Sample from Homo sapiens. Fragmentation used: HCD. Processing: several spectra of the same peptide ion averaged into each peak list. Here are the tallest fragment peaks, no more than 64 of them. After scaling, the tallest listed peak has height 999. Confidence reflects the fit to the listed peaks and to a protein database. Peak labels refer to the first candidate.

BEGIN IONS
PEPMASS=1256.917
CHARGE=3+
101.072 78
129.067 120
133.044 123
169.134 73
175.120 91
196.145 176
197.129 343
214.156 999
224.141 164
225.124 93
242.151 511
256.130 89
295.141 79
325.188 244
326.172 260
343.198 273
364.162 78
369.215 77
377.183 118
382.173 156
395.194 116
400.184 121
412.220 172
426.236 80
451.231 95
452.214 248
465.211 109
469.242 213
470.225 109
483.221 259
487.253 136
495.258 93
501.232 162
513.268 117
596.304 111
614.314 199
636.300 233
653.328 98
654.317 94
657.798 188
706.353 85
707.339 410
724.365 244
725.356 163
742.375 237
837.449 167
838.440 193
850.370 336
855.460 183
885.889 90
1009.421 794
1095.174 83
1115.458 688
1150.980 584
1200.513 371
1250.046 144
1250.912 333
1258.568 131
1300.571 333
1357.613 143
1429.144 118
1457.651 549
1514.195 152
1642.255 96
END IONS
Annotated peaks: 175.12: y(1) +R, 657.80: y(12)(2+), 850.37: y(15)(2+) +PC(+57.02)Q, 885.89: y(16)(2+) +A, 1009.42: y(18)(2+) +SC(+57.02), 1115.46: y(20)(2+) +PD, 1150.98: y(21)(2+) +A, 1200.51: y(22)(2+) +V, 1250.05: y(23)(2+) +V, 1300.57: y(24)(2+) +T, 1429.14: y(27)(2+) +GSI, 1457.65: y(28)(2+) +G, 1514.20: y(29)(2+) +I, 242.15: b(2) +QI, 343.20: b(3) +T, 487.25: b(5) +SG, 742.38: b(8) +PSA, 855.46: b(9) +I, 224.14: b(2)-18, 225.12: b(2)-17, 325.19: b(3)-18, 326.17: b(3)-17, 412.22: b(4)-18, 469.24: b(5)-18, 470.23: b(5)-17, 653.33: b(7)-18, 654.32: b(7)-17, 724.37: b(8)-18, 837.45: b(9)-18, 838.44: b(9)-17, 101.07: a(1), 214.16: a(2), 1250.91: precursor-18(3+), 256.13: int. PSA, 369.22: int. PSAI, 426.24: int. PSAIG, 133.04: C(cam) immonium, 725.36: b(8)-18 iso1
Plausible peptides:
- QITSGPSAIGGSITVVAPDSC(+57.02)APC(+57.02)QPRSSSFSC(+57.02)GSSR, high, 90%
Modifications: carbamidomethylation on C21, carbamidomethylation on C24 and carbamidomethylation on C33; Monoisotopic mass: 3767.7302 Da; Matched intensity: 71%; Bond coverage: 16 of 36; Organism: Homo sapiens; Residues whose order the peaks leave open: Q1-I2, S4-G5, P6-A8, G11-I13, P18-D19, S20-C21, P23-Q25, P26-S36